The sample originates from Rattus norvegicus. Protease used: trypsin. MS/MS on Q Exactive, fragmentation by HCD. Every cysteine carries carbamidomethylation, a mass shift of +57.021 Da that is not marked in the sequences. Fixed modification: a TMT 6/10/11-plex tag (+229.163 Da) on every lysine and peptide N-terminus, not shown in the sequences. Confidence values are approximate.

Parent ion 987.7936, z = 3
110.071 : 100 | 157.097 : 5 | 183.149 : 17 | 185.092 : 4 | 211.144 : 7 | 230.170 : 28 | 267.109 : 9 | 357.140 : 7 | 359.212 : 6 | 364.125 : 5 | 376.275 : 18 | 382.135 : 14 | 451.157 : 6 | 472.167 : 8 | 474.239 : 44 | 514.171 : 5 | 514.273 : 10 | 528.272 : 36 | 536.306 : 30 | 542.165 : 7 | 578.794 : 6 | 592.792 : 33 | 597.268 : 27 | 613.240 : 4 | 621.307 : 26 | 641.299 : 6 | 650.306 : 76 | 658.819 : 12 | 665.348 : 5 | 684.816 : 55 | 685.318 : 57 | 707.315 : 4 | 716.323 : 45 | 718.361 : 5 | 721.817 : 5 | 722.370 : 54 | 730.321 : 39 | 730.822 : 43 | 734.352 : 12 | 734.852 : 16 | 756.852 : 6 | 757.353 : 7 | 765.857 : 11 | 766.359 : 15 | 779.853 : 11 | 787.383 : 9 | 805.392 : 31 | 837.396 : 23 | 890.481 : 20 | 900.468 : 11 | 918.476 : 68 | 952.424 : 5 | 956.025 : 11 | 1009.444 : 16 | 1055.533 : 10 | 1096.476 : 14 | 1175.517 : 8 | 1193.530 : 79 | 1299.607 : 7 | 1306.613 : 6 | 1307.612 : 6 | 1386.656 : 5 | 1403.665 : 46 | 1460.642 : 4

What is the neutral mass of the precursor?
The value is 2960.359 Da, the product of (m/z − 1.00728) and 3.

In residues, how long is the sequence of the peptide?
Number of residues: 22.

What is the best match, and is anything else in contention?
1) EDFPSLHEDCVPLPSGDDGECK 99%

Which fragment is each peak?
imm. H at 110.071 | internal PS-CO at 157.097 | internal PL-CO at 183.149 | internal PS at 185.092 | internal PL at 211.144 | tag ion at 230.170 | internal HE at 267.109 | internal PSGD at 357.140 | b1 at 359.212 | internal HED-H2O at 364.125 | y1 at 376.275 | internal HED at 382.135 | internal PSGDD at 472.167 | b2 at 474.239 | b7^2+ at 528.272 | y2 at 536.306 | internal HEDC at 542.165 | b8^2+ at 592.792 | y9^2+ at 597.268 | b3 at 621.307 | b9-H2O^2+ at 641.299 | b9^2+ at 650.306 | y3 at 665.348 | b4 at 718.361 | y4 at 722.370 | b10^2+ at 730.321 | b10^2+ M+1 at 730.822 | b11^2+ at 779.853 | b5-H2O at 787.383 | b5 at 805.392 | y5 at 837.396 | a6 at 890.481 | b6-H2O at 900.468 | b6 at 918.476 | y6 at 952.424 | y7 at 1009.444 | b7 at 1055.533 | y8 at 1096.476 | y9-H2O at 1175.517 | y9 at 1193.530 | b9 at 1299.607 | y10 at 1306.613 | y10 M+1 at 1307.612 | y11 at 1403.665

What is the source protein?
Kininogen-1 (Kng1, P08934), residues 209 to 230 (not unique: other genes encoding it, 3).

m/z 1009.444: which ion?
m/z 1009.444: y7, the last 7 residues (GDDGECK), charge 1+.

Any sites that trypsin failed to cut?
There are none.

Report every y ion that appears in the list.
y1, y2, y3, y4, y5, y6, y7, y8, y9, y10 and y11.